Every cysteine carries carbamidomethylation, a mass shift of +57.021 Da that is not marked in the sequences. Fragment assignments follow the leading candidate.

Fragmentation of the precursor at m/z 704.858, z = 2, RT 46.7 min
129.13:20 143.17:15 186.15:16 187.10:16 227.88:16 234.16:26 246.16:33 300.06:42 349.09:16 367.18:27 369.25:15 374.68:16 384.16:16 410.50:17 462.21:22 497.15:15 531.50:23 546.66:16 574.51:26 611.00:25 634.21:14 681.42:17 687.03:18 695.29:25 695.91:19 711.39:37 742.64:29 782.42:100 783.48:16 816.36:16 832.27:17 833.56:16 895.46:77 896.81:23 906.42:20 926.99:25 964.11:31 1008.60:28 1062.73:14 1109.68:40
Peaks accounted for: 129.13 is y1-H2O+, 234.16 is y2+, 300.06 is b3+, 384.16 is b4-NH3+, 681.42 is b7-NH3+, 695.91 is p-H2O++, 711.39 is y6+, 782.42 is y7+, 783.48 is y7+ isotope, 895.46 is y8+, 1008.60 is y9+, 1109.68 is y10+
Assignment: NGQTLLAENSFSK
Posterior probability: 99%
Modifications: none
Theoretical neutral mass: 1407.6994 Da
Intensity explained: 44%

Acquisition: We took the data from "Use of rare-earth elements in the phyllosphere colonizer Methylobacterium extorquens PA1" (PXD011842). organism=Methylorubrum extorquens PA1. Sample conditions: strain: PA1; material: bacterial cells. Digestion was done with trypsin. Recorded with HCD fragmentation (instrument: Orbitrap Fusion). Fragment tolerance: 0.5 m/z.